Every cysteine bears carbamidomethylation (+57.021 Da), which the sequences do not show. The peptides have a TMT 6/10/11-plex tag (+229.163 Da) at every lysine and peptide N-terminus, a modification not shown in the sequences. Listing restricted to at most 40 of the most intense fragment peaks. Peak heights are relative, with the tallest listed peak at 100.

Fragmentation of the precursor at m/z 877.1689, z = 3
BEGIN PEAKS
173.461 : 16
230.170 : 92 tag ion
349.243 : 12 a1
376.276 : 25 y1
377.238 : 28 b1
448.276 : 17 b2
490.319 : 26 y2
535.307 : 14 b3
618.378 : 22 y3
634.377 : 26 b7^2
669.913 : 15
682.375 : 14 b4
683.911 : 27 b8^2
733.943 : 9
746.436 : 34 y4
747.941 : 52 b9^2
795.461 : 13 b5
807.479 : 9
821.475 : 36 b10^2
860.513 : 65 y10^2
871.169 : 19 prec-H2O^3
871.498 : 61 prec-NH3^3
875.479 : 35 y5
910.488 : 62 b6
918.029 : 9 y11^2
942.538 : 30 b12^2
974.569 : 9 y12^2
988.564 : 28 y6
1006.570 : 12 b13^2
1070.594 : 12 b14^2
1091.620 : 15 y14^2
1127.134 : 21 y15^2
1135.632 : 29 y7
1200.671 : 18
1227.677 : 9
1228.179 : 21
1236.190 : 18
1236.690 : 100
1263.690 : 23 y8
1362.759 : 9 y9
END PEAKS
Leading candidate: FASFIDKVQFLEQQNK
Estimated probability: 0.99
Runners-up: none close
Modifications: only the fixed ones; Calculated mass: 2628.4884 Da; Error: -1.3 ppm; Explained intensity: 80%; Bonds covered: 15 of 15; From protein: Keratin, type II cytoskeletal 4 (KRT4, P19013); Residues: 148-163

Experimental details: Taxon: Homo sapiens. Sample conditions: material: sperm from semen; clinical group: normal. Protease for the digest: trypsin. The instrument in this experiment was Orbitrap Fusion; ions were fragmented by HCD.